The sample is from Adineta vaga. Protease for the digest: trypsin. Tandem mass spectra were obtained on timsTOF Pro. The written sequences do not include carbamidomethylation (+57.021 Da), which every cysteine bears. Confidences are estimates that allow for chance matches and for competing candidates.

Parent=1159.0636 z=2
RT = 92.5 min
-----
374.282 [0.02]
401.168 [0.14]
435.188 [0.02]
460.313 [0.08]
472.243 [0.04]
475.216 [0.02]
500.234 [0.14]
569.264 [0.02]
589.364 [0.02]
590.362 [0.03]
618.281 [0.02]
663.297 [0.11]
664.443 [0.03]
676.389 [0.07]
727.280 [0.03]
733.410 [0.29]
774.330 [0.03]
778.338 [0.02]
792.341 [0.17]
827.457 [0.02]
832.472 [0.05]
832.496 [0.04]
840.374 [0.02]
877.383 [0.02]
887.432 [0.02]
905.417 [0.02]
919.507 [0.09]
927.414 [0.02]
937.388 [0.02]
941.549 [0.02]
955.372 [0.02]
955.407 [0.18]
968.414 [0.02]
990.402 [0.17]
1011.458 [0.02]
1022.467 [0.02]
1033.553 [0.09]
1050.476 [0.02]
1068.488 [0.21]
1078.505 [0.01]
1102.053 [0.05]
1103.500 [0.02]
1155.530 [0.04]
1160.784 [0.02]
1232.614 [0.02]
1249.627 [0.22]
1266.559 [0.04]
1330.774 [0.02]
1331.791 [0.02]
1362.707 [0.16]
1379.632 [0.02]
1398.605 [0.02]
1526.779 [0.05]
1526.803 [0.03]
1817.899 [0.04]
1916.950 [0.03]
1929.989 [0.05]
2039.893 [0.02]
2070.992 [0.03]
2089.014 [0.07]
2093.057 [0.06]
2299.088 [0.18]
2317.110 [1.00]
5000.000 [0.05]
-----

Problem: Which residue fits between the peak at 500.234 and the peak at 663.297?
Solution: That is a gap of 163.063, so it matches tyrosine (Y) (residue mass 163.063).

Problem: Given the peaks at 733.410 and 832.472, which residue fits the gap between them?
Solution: The distance between the peaks is 99.062, which fits the residue mass of valine (V), 99.068.

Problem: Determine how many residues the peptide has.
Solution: The peptide is 21 residues long.

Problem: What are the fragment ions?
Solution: 460.31 is y4+, 589.36 is y5+ +E, 676.39 is y6+ +S, 733.41 is y7+ +G, 832.47 is y8+ +V, 919.51 is y9+ +S, 1033.55 is y10+ +N, 1249.63 is y12+ +SE, 1362.71 is y13+ +L, 1817.90 is y16+ +YEY, 1916.95 is y17+ +V, 2089.01 is y19+ +GD, 401.17 is b4+, 500.23 is b5+ +V, 663.30 is b6+ +Y, 792.34 is b7+ +E, 955.41 is b8+ +Y, 1068.49 is b9+ +L, 1155.53 is b10+ +S, 1398.61 is b12+ +EN, 1232.61 is y12-NH3+, 2070.99 is y19-H2O+, 774.33 is b7-H2O+, 937.39 is b8-H2O+, 1050.48 is b9-H2O+, 1266.56 is b11-H2O+, 2039.89 is b19-H2O+, 472.24 is a5+, 927.41 is a8+, 2317.11 is prec+, 435.19 is int(GDVY), 569.26 is int(YEYL)

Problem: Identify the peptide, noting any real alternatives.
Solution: DLGDVYEYLSENSVGSESLIK
Certainty: 0.99

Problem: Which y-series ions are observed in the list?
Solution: y4, y5, y6, y7, y8, y9, y10, y12, y13, y16, y17 and y19.